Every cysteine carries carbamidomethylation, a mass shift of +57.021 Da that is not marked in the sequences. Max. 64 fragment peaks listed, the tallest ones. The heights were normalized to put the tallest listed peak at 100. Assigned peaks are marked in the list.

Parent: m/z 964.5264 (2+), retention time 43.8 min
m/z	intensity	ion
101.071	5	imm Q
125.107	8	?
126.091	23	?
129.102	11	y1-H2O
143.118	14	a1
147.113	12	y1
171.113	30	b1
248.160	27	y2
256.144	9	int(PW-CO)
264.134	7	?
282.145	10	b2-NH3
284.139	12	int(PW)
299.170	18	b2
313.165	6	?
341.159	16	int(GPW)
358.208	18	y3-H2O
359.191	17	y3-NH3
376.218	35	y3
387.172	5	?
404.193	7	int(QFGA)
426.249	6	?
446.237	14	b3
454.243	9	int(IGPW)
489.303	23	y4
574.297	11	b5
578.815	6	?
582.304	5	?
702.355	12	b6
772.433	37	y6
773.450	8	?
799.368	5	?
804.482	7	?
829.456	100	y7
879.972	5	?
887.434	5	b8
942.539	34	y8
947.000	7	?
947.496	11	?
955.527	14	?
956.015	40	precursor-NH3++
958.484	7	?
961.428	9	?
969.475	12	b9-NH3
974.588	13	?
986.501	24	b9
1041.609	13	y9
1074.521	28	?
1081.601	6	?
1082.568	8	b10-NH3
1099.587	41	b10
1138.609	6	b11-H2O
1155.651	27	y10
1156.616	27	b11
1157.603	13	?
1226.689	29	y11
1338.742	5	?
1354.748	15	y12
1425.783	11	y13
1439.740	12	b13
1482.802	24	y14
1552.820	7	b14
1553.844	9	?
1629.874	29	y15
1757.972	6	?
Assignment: [Acetyl]-KQFGAQANVIGPWIQTK (0.99)
Modified residues: acetylation on the N-terminus
Formula: C89H138N24O24
Theoretical neutral mass: 1927.0316 Da
Matched intensity: 79%
Bond coverage: 15 of 16
Protein: Alpha-actinin-1 (ACTN1, P12814)
Protein positions: 633-649
Observed mass: 1927.038 Da
Residues whose order the peaks leave open: P12-W13

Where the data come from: Organism: Homo sapiens. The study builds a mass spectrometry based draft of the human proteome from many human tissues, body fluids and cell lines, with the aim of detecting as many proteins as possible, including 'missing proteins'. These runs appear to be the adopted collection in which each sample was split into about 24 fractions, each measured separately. Proteins were subjected to digestion with trypsin. Dissociation method: HCD.